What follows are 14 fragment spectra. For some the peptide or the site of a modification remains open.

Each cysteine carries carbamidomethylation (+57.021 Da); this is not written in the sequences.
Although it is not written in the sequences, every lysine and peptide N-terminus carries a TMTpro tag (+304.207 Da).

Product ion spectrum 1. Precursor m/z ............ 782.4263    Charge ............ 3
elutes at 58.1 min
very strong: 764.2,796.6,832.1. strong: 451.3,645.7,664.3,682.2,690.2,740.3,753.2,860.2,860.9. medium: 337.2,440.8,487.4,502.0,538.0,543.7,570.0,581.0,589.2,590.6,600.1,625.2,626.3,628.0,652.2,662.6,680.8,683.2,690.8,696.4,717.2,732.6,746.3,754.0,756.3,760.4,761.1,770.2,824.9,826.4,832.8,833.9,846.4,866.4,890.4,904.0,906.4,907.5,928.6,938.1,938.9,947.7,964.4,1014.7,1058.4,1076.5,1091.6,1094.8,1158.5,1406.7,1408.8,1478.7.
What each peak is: 451.3 = y1 +K; 538.0 = y2 +S; 625.2 = y3 +S; 682.2 = y4 +G; 753.2 = y5 +A; 866.4 = y6 +I; 600.1 = y9^2 +YAV; 906.4 = y16^2; 1058.4 = b8; 690.2 = b11^2 +SYA; 1478.7 = b12 +V; 796.6 = b13^2 +I; 832.1 = b14^2 +A; 860.9 = b15^2 +G; 904.0 = b16^2 +S; 664.3 = y4-18; 645.7 = b10-18^2; 740.3 = b12^2 or b5-18; 683.2 = y4 M+1
Candidate sequences:
1) EVGPADQGSYAVIAGSSK picked at isotope +1 99%
PTMs: only the fixed ones
Molecular formula: C90[13C]14H168N22[15N]4O34

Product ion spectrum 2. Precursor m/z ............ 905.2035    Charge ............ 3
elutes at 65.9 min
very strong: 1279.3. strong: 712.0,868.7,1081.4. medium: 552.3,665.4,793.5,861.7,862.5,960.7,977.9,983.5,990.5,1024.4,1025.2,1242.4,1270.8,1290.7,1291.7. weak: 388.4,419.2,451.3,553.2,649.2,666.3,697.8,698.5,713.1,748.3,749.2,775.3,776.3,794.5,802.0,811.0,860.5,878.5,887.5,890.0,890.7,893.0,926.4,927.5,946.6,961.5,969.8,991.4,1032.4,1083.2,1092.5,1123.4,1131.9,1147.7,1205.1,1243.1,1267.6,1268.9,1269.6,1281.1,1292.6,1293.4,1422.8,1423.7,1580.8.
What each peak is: 451.3 = y1 +K; 552.3 = y2 +T; 665.4 = y3 +I; 793.5 = y4 +Q; 1290.7 = y9; 1083.2 = y14^2; 419.2 = b1 +N; 649.2 = b3 +ET; 748.3 = b4 +V; 990.5 = b6 +IE; 1422.8 = b7 +K; 712.0 = b7^2; 811.0 = b9^2 +PT; 868.7 = b10^2 +D; 960.7 = b12^2 +AL; 1024.4 = b13^2 +Q; 1081.4 = b14^2 +I; 553.2 = y2 M+1; 666.3 = y3 M+1; 749.2 = b4 M+1; 794.5 = y4 M+1; 991.4 = b6 M+1; 1291.7 = y9 M+1; 1423.7 = b7 M+1
Candidate sequences:
1) NETVIEKPTDALQITK picked at isotope +1 99%
PTMs: only the fixed ones
Molecular formula: C102[13C]21H209N23[15N]6O37

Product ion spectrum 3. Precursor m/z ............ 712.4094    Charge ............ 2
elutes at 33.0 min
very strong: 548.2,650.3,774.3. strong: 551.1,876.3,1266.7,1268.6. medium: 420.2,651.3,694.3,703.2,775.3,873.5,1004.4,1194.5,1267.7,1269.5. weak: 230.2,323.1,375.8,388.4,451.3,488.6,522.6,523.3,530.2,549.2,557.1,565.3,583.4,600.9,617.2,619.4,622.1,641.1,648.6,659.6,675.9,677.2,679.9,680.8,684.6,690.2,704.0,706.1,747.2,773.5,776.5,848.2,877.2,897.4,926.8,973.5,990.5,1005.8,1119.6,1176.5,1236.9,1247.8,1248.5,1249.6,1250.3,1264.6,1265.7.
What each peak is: 451.3 = y1 +K; 548.2 = y2 +P; 677.2 = y3 +E; 774.3 = y4 +P; 873.5 = y5 +V; 1004.4 = y6 +M; 420.2 = b1 +D; 551.1 = b2 +M; 650.3 = b3 +V; 876.3 = b5 +PE; 530.2 = y2-18; 622.1 = a3; 703.2 = prec-18^2; 549.2 = y2 M+1; 651.3 = b3 M+1; 775.3 = y4 M+1; 877.2 = b5 M+1
Candidate sequences:
1) DMVPEPK 99%
PTMs: only the fixed ones
Molecular formula: C51[13C]14H108N10[15N]4O18S

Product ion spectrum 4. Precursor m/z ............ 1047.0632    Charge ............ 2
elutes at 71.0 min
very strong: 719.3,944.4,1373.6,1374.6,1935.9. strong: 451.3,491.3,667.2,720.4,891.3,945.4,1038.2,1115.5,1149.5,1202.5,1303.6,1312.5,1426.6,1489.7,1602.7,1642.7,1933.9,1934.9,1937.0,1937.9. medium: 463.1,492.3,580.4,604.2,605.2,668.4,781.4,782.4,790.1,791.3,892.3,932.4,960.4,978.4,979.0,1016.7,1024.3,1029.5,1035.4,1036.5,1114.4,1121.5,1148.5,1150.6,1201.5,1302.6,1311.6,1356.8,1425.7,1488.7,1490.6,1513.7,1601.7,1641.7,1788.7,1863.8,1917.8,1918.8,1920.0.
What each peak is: 451.3 = y1 +K; 580.4 = y2 +E; 667.2 = y3 +S; 781.4 = y4 +N; 944.4 = y5 +Y; 1114.4 = y7 +GI; 1201.5 = y8 +S; 1302.6 = y9 +T; 1373.6 = y10 +A; 1488.7 = y11 +D; 1601.7 = y12 +I; 491.3 = b1 +W; 604.2 = b2 +I; 719.3 = b3 +D; 891.3 = b5 +AT; 978.4 = b6 +S; 1035.4 = b7 +G; 1148.5 = b8 +I; 1311.6 = b9 +Y; 1425.7 = b10 +N; 1641.7 = b12 +SE; 1356.8 = y10-17; 960.4 = b6-18; 463.1 = a1; 492.3 = b1 M+1; 605.2 = b2 M+1; 668.4 = y3 M+1; 720.4 = b3 M+1; 782.4 = y4 M+1; 892.3 = b5 M+1; 945.4 = y5 M+1
Candidate sequences:
1) WIDATSGIYNSEK picked at isotope +1 95%
PTMs: only the fixed ones
Molecular formula: C82[13C]14H148N18[15N]4O29

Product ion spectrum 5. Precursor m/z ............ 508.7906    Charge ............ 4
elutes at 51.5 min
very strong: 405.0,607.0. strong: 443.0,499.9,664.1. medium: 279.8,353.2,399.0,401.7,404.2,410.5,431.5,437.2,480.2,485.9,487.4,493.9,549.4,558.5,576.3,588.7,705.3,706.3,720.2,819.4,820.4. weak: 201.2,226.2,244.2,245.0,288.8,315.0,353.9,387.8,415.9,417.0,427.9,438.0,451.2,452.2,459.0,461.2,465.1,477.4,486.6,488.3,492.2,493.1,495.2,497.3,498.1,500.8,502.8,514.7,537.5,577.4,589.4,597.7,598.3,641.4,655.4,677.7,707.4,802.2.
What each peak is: 493.9 = y6^2; 558.5 = y7^2 +E; 607.0 = y8^2 +P; 405.0 = y8^3; 664.1 = y9^2 +N; 443.0 = y9^3; 404.2 = b1 +V; 576.3 = b3 +TA; 705.3 = b4 +E; 353.2 = b4^2; 819.4 = b5 +N; 549.4 = y7-18^2; 577.4 = b3 M+1; 706.3 = b4 M+1; 820.4 = b5 M+1
Candidate sequences:
1) VTAENPEGVIEHK picked at isotope +1 99%
PTMs: only the fixed ones
Molecular formula: C77[13C]14H149N19[15N]4O28

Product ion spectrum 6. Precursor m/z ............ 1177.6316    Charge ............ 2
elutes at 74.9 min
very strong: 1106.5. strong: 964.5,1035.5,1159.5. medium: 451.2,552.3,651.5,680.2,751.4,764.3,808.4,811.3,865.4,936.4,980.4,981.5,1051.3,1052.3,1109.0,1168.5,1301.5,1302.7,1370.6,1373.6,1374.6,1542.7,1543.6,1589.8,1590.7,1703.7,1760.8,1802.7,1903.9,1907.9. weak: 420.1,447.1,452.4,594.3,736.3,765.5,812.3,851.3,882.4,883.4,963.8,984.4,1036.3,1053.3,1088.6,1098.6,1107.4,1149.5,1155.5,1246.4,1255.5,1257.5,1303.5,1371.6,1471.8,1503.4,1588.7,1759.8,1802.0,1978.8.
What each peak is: 451.2 = y1 +K; 552.3 = y2 +T; 811.3 = y4 +CV; 882.4 = y5 +A; 1098.6 = y7 +N(deam)T; 1302.7 = y9 +GF; 1373.6 = y10 +A; 1589.8 = y12 +SE; 1759.8 = y14 +GL; 447.1 = b2 +AA; 594.3 = b3 +F; 764.3 = b5 +GL; 851.3 = b6 +S; 980.4 = b7 +E; 1255.5 = b10 +AGF; 1370.6 = b11 +N(deam); 1471.8 = b12 +T; 1542.7 = b13 +A; 865.4 = y5-17; 736.3 = a5; 1303.5 = y9 M+1; 1371.6 = b11 M+1; 1543.6 = b13 M+1
Candidate sequences:
1) AAFGLSEAGFN(deam)TACVTK picked at isotope +1 90%
PTMs: deamidation on N11
Molecular formula: C92[13C]14H167N21[15N]4O32S

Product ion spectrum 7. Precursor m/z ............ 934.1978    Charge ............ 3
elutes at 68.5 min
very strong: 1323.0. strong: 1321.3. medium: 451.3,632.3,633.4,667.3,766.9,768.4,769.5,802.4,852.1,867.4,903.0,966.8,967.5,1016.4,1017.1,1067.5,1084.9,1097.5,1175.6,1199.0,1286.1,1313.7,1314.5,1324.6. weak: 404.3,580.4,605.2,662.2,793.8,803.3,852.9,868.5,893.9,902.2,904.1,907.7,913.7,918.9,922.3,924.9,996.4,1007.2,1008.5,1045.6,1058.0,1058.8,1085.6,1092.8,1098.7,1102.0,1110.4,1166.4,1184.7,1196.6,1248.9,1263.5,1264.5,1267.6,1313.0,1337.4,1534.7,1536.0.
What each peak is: 451.3 = y1 +K; 580.4 = y2 +E; 667.3 = y3 +S; 768.4 = y4 +T; 996.4 = y6 +EV; 1097.5 = y7 +T; 1196.6 = y8 +V; 1267.6 = y9 +A; 1534.7 = y12 +GPL; 1084.9 = y18^2; 404.3 = b1 +V; 632.3 = b3 +LD; 633.4 = b9^2; 1323.0 = b10 +G; 766.9 = b12^2 +PL; 802.4 = b13^2 +A; 852.1 = b14^2 +V; 903.0 = b15^2 +T; 967.5 = b16^2 +E; 1016.4 = b17^2 +V; 769.5 = y4 M+1; 1098.7 = y7 M+1
Candidate sequences:
1) VLDRPGPPEGPLAVTEVTSEK picked at isotope +1 99%
PTMs: only the fixed ones
Molecular formula: C112[13C]14H209N27[15N]4O39

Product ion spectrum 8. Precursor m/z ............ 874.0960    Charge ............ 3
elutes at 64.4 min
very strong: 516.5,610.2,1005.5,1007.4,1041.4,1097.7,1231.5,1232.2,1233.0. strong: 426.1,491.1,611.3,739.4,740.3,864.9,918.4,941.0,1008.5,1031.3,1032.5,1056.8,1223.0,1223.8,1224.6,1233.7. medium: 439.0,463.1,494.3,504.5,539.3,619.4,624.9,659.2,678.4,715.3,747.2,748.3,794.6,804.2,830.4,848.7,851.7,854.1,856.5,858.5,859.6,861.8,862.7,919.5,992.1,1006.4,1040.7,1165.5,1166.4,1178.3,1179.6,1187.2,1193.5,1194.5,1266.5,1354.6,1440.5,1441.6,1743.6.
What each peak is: 426.1 = y3 +HNR; 539.3 = y4 +L; 610.2 = y5 +A; 739.4 = y6 +E; 1007.4 = y8 +MH; 504.5 = y8^2; 1193.5 = y10 +SV; 1440.5 = y12 +SC; 794.6 = y13^2 +F; 491.1 = b1 +W; 747.2 = b3 +QQ; 1032.5 = b6 +GN(deam)I; 1179.6 = b7 +F; 1266.5 = b8 +S; 1743.6 = b12; 941.0 = b13^2 +H; 1005.5 = b14^2 +E; 1041.4 = b15^2 +A; 1097.7 = b16^2 +L; 1166.4 = b17^2 +H; 1223.0 = b18^2 +N; 992.1 = y17-18^2; 611.3 = y5 M+1; 1008.5 = y8 M+1; 1194.5 = y10 M+1
Candidate sequences:
1) WQQGN(deam)IFSCSVMHEALHNR picked at isotope +1 45%
2) WQQGNIFSCSVMHEALHNR picked at isotope +2 25%
3) WQQ(deam)GNIFSCSVMHEALHNR picked at isotope +1 20%

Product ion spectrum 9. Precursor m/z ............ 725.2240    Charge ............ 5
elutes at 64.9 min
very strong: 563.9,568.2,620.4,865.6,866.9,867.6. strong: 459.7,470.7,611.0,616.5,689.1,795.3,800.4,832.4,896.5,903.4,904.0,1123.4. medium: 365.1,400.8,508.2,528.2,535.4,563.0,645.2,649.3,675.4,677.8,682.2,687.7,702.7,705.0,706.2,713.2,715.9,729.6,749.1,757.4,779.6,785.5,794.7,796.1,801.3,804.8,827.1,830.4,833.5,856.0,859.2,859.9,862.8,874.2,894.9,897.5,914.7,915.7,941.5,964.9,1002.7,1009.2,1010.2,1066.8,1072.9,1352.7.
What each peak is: 508.2 = y2 +GK; 563.9 = y5^2 +ADK; 620.4 = y6^2 +I; 689.1 = y7^2 +H; 866.9 = y10^2 +ENL; 915.7 = y11^2 +P; 757.4 = y15^3; 865.6 = y18^3 +PID; 941.5 = y20^3 +IN; 964.9 = y21^3 +A; 1002.7 = y22^3 +L; 1072.9 = y24^3 +PI; 616.5 = b3 +TPI; 729.6 = b4 +L; 800.4 = b5 +A; 563.0 = b8^2 +INP; 1352.7 = b10 +ID; 896.5 = b14^2; 1066.8 = b17^2 +PEN; 1123.4 = b18^2 +L; 794.7 = b12-18^2; 832.4 = b13^2 or b20^3; 801.3 = b5 M+1
Candidate sequences:
1) TPILAINPIDRPGEPENLHIADKGK picked at isotope +1 95%
PTMs: only the fixed ones
Molecular formula: C144[13C]21H273N37[15N]6O46

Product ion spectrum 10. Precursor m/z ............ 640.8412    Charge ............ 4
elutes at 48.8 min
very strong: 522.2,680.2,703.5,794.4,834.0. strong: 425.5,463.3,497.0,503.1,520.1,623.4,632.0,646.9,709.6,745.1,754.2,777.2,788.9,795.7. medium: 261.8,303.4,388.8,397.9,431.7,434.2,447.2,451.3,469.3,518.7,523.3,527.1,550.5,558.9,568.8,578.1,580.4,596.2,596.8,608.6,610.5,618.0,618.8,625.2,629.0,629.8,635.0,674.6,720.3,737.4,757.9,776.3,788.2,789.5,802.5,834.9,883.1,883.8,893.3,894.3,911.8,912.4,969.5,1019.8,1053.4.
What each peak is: 522.2 = y4; 261.8 = y4^2; 623.4 = y5 +T; 737.4 = y6 +N; 794.4 = y7 +G; 397.9 = y7^2; 447.2 = y8^2 +V; 1053.4 = y9 +C; 578.1 = y10^2 +T; 709.6 = y19^3; 434.2 = b1 +E; 646.9 = b9^2; 754.2 = b11^2 +IT; 834.0 = b12^2 +C; 883.8 = b13^2 +V; 912.4 = b14^2 +G; 969.5 = b15^2 +N; 1019.8 = b16^2 +T; 795.7 = b19^3 +PHL; 720.3 = y6-17; 776.3 = y7-18; 568.8 = y10-18^2; 745.1 = b11-18^2; 703.5 = b3 or b10^2; 523.3 = y4 M+1
Candidate sequences:
1) EIRPGGNYTITCVGNTPHLR picked at isotope +1 99%
PTMs: only the fixed ones
Molecular formula: C104[13C]7H180N32[15N]2O33S

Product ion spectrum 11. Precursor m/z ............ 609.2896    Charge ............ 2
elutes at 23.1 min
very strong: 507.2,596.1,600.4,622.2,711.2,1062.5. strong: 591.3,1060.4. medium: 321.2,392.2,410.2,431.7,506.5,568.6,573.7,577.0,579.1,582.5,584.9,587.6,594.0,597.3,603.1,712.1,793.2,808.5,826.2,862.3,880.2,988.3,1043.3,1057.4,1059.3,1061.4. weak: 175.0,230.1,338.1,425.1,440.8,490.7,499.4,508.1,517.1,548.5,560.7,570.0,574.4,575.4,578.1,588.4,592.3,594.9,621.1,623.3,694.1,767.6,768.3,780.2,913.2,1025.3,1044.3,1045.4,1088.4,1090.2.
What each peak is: 175.0 = y1 +R; 338.1 = y2 +Y; 425.1 = y3 +S; 596.1 = y5 +GN; 711.2 = y6 +D; 826.2 = y7 +N(deam); 392.2 = b1 +S; 507.2 = b2 +N(deam); 622.2 = b3 +D; 793.2 = b5 +GN; 880.2 = b6 +S; 1043.3 = b7 +Y; 579.1 = y5-17; 694.1 = y6-17; 862.3 = b6-18; 1025.3 = b7-18; 600.4 = prec-18^2; 508.1 = b2 M+1; 623.3 = b3 M+1; 712.1 = y6 M+1; 1044.3 = b7 M+1
Candidate sequences:
1) SN(deam)DGNSYR 98%
PTMs: deamidation on N2
Molecular formula: C43[13C]7H77N13[15N]2O20

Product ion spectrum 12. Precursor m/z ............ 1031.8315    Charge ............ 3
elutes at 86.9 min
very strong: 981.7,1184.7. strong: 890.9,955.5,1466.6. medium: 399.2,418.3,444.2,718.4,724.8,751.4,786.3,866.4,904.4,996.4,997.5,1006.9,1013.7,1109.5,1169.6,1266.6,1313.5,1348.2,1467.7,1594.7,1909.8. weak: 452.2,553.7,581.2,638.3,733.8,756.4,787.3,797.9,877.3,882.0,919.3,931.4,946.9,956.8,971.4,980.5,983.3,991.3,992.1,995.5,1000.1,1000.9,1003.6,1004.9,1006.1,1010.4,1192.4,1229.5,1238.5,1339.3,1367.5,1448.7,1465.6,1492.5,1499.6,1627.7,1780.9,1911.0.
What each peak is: 399.2 = y4; 756.4 = y8; 919.3 = y9 +Y; 1184.7 = y12 +PPA; 1313.5 = y13 +E; 1499.6 = y14 +W; 1627.7 = y15 +Q; 418.3 = b1 +I; 718.4 = b4 +SNV; 904.4 = b6 +GE; 1266.6 = b9 +DSC; 1367.5 = b10 +T; 1466.6 = b11 +V; 1594.7 = b12 +Q; 1780.9 = b13 +W; 890.9 = b13^2; 1909.8 = b14 +E; 955.5 = b14^2; 1169.6 = b18^2; 1348.2 = b22^2; 1448.7 = b11-18; 882.0 = b13-18^2; 1467.7 = b11 M+1
Candidate sequences:
1) ISNVGEDSCTVQWEPPAYDGGQPILG 90%
PTMs: only the fixed ones
Molecular formula: C129[13C]7H206N32[15N]2O46S

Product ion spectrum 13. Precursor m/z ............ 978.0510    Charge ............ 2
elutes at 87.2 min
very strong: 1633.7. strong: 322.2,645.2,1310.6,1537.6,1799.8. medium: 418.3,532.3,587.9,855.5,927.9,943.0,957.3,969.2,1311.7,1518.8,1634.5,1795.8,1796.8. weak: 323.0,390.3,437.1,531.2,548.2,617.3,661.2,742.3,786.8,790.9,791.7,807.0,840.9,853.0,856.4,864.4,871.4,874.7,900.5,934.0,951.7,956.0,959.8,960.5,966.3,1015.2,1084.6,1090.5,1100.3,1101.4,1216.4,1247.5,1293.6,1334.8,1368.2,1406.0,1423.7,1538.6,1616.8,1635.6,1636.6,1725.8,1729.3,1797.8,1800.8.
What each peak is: 322.2 = y2 +FR; 437.1 = y3 +N(deam); 871.4 = y7; 1310.6 = y11; 1423.7 = y12 +L; 1537.6 = y13 +N; 418.3 = b1 +I; 532.3 = b2 +N; 645.2 = b3 +L; 742.3 = b4 +P; 855.5 = b5 +I; 1084.6 = b7 +QT; 1247.5 = b8 +Y; 1334.8 = b9 +S; 1518.8 = b11 +AL; 1633.7 = b12 +N(deam); 1293.6 = y11-17; 1616.8 = b12-17; 390.3 = a1; 617.3 = a3; 969.2 = prec-18^2; 856.4 = b5 M+1; 1311.7 = y11 M+1; 1538.6 = y13 M+1
Candidate sequences:
1) INLPIQTYSALN(deam)FR 99%
PTMs: deamidation on N12
Molecular formula: C84[13C]7H144N20[15N]2O25

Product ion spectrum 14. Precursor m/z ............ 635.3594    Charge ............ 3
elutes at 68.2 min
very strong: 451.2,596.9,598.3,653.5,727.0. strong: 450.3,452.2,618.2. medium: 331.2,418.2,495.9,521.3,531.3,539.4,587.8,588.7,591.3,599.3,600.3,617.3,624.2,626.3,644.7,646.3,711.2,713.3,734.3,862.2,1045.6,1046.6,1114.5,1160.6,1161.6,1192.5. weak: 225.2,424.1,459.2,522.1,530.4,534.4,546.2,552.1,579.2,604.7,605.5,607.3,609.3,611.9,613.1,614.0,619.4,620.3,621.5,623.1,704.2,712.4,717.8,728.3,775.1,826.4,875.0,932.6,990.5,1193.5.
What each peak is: 451.2 = y1 +K; 598.3 = y2 +F; 711.2 = y3 +L; 826.4 = y4 +D; 521.3 = y6^2 +QS; 418.2 = b1 +L; 546.2 = b2 +Q; 734.3 = b4 +GM; 990.5 = b6 +QQ; 495.9 = b6^2; 539.4 = b7^2 +S; 1192.5 = b8 +D; 596.9 = b8^2; 653.5 = b9^2 +L; 727.0 = b10^2 +F; 587.8 = b8-18^2; 452.2 = y1 M+1; 599.3 = y2 M+1; 712.4 = y3 M+1; 1193.5 = b8 M+1
Candidate sequences:
1) LQGMQQSDLFK picked at isotope +1 99%
PTMs: only the fixed ones
Molecular formula: C72[13C]14H141N17[15N]4O24S

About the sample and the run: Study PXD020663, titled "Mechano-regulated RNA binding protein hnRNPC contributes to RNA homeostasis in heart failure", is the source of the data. The analysed material came from Homo sapiens. The study asks how extracellular matrix remodelling in heart failure changes the RNA-binding protein hnRNPC, its localisation to the sarcomeric Z-disk, and alternative splicing. The proteomics part uses hnRNPC immunoprecipitation and TMT-labelled quantitative proteomics. FASP tryptic digestion, TMTpro 16-plex or TMT 10-plex labelling, basic reversed-phase prefractionation into 10 concatenated fractions, nanoLC on C18 Orbitrap Fusion Lumos, data-dependent SPS-MS3 reporter quantitation. Proteins were digested with trypsin. Fragment spectra were generated by CID and measured on Orbitrap Fusion Lumos. Expect fragment mass errors of up to 0.5 m/z.